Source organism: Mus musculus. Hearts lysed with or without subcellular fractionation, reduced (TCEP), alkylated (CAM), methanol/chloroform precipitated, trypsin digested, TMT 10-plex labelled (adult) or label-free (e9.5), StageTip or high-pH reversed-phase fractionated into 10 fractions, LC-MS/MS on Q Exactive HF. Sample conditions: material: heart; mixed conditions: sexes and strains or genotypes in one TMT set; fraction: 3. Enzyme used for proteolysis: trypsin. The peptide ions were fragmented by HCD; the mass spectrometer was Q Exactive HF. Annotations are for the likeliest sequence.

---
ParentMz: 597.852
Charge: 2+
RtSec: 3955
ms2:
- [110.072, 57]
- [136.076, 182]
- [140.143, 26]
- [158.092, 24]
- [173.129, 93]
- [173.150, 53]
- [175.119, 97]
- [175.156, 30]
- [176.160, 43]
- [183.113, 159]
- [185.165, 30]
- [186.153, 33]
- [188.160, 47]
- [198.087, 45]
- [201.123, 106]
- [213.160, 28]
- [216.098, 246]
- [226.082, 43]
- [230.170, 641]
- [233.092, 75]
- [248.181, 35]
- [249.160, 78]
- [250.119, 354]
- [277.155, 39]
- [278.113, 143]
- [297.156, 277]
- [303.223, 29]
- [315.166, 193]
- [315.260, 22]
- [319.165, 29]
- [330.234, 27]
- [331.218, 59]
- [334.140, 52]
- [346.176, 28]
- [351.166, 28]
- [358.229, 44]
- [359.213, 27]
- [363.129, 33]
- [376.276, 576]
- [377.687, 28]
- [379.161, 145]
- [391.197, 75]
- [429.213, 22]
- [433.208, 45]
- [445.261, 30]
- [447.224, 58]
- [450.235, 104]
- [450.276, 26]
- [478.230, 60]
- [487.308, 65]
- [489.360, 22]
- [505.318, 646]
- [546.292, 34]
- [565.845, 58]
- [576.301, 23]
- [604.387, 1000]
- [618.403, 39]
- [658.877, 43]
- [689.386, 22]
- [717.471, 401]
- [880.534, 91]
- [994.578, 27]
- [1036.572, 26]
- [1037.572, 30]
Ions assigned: 376.276 y1 +K[+229.1629] | 505.318 y2 +E | 604.387 y3 +V | 717.471 y4 +I | 880.534 y5 +Y | 994.578 y6 +N | 201.123 b2 +VT | 315.166 b3 +N | 478.230 b4 +Y | 487.308 y2-H2O | 183.113 b2-H2O | 297.156 b3-H2O | 173.129 a2 | 450.235 a4 | 185.165 int IV-CO | 198.087 int TN-H2O | 213.160 int IV | 216.098 int TN | 249.160 int YI-CO | 250.119 int NY-CO | 277.155 int YI | 278.113 int NY | 379.161 int TNY | 391.197 int NYI | 136.076 imm. Y | 230.170 tag ion
Rank 1: VTNYIVEK[+229.1629] (0.99)
Elemental formula: C52[13C]4H92N11[15N]O16
Intensity explained: 80%
Cleavages seen: 6 of 7
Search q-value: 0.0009
Protein match: Titin (Ttn, A2ASS6)
Organism: Mus musculus
Measured neutral mass: 1193.689 Da
Stretches of unproven order: V1-T2